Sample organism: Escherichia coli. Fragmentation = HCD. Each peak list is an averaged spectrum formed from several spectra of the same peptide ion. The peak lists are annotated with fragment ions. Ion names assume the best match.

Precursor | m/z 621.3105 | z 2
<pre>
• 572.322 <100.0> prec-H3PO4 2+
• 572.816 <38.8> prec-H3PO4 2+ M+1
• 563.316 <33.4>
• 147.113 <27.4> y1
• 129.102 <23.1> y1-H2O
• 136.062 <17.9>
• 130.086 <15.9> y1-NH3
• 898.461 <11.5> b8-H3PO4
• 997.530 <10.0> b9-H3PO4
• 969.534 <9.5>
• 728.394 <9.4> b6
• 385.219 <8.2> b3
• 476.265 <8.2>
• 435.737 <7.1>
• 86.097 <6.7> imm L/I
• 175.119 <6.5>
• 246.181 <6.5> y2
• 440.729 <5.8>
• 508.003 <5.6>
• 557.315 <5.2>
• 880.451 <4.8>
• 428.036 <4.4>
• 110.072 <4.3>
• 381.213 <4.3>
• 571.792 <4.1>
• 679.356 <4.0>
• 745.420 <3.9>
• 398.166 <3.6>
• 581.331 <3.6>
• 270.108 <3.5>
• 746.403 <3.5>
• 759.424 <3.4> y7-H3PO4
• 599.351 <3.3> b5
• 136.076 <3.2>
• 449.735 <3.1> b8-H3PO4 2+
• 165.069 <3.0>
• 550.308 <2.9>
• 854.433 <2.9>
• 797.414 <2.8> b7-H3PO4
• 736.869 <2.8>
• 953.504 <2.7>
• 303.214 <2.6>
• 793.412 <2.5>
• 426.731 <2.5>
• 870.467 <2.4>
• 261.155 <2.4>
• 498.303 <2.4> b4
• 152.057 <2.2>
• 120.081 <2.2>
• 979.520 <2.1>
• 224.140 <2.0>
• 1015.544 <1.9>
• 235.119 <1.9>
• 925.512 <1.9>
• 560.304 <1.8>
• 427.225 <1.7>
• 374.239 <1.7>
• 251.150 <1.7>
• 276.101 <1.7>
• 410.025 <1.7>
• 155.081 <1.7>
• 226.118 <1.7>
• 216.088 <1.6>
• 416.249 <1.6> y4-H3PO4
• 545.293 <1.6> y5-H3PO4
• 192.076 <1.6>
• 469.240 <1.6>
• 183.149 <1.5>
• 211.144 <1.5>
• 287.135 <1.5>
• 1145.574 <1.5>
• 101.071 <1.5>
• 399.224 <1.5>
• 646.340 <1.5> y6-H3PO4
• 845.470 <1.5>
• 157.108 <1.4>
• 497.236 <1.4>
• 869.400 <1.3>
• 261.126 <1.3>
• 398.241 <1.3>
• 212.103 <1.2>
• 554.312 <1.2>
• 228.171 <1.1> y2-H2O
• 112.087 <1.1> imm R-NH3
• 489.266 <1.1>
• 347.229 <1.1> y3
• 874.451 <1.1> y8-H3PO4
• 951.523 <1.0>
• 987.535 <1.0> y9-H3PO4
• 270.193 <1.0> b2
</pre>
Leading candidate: RLDITES(+79.97)TVK [strong, 95%]
Modified residues: phosphorylation on S7
Monoisotopic mass: 1240.6064 Da
Order taken from the database: R1-L2